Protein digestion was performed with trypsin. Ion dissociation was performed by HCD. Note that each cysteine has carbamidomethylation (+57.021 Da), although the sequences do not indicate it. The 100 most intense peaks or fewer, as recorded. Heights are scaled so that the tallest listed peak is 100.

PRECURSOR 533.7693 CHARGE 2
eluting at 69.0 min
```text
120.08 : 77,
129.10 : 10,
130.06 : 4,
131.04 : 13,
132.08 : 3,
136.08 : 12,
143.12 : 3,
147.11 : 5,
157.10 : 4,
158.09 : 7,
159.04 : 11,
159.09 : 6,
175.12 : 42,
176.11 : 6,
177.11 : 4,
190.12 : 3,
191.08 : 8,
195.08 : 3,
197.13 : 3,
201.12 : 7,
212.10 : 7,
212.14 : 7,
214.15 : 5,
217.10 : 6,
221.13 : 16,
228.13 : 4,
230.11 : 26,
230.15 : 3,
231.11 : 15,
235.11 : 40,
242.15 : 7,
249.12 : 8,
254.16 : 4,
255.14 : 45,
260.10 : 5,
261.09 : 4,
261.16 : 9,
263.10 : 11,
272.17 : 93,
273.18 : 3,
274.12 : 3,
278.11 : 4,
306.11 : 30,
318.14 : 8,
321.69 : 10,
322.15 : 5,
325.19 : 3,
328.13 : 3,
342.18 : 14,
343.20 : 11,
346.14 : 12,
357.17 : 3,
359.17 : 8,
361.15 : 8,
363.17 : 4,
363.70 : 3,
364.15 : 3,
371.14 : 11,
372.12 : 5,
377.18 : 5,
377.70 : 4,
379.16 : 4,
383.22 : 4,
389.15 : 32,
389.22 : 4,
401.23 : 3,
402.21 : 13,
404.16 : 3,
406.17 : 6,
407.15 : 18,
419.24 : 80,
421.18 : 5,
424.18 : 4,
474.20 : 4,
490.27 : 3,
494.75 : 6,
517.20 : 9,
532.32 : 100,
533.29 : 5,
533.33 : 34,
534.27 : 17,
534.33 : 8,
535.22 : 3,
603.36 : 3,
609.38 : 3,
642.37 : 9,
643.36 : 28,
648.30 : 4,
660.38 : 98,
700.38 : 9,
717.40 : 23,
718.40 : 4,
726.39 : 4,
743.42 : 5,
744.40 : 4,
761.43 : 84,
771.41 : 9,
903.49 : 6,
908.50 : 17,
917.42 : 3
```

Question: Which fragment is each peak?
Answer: y5 (660.38); y2 (272.17); y6 (761.43); y3 (419.24); imm(F) (120.08); y2-NH3 (255.14); y1 (175.12); b3-H2O (389.15); b2 (306.11); y5-NH3 (643.36); int TQ (230.11); b3 (407.15); y7 (908.50); int FT-CO (221.13); int FT-H2O (231.11); y3-NH3 (402.21); a1 (131.04); int TQL (343.20); b1 (159.04); b4-H2O (517.20); int FTQ-H2O (359.17); int FT (249.12); int QL (242.15); int TQ-H2O (212.10); y1-NH3 (158.09); y6-H2O (743.42); int FTQ (377.18); int QL-CO (214.15); y6-NH3 (744.40); b5 (648.30); a3 (379.16); a2 (278.11); int QLF (389.22); y2-H2O (254.16); y2 M+1 (273.18); y3-H2O (401.23); int TQL-H2O (325.19); int FTQL (490.27)

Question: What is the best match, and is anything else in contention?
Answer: [+43.0058]-DFTQLFPR, 0.99

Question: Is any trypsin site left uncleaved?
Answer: Count: 0.

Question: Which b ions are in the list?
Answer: b1, b2, b3 and b5.